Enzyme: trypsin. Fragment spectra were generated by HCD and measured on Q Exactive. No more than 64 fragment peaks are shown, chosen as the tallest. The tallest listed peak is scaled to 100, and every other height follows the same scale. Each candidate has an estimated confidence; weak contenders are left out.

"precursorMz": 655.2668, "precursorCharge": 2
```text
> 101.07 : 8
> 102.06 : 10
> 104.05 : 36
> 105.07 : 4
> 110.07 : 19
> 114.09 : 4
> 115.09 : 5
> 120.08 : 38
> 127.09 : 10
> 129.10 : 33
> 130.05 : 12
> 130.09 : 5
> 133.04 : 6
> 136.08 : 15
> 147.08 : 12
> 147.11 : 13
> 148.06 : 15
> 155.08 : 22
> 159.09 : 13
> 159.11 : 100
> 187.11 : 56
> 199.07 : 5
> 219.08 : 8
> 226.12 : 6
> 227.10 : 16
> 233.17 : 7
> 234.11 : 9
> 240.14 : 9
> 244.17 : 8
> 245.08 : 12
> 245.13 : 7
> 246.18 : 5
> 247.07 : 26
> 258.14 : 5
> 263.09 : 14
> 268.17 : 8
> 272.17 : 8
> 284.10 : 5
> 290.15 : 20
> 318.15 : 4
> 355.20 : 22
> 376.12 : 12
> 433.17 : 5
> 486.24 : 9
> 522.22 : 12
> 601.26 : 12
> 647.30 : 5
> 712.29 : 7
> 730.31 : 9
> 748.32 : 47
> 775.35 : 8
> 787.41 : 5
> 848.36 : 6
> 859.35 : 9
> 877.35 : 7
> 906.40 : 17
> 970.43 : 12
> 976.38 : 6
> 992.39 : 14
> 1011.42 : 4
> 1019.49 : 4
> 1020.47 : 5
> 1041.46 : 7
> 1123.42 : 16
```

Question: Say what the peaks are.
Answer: 102.06 (E immonium), 104.05 (M immonium), 130.05 (y1-H2O), 148.06 (y1), 159.11 (a2), 187.11 (b2), 219.08 (internal MD-CO), 227.10 (internal EP), 240.14 (internal EK-H2O), 245.08 (y2-H2O), 247.07 (internal MD), 258.14 (internal EK), 263.09 (y2), 290.15 (a3), 318.15 (b3), 355.20 (internal PEK), 376.12 (y3-H2O), 433.17 (b4), 486.24 (internal PEKM), 522.22 (y4), 601.26 (internal PEKMD), 730.31 (y6-H2O), 748.32 (y6), 859.35 (y7-H2O), 877.35 (y7), 992.39 (y8), 1123.42 (y9)

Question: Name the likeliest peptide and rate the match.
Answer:
1. SVMDEPEKMDE (confidence 99%)

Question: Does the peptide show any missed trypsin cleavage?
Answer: 1 (after K8).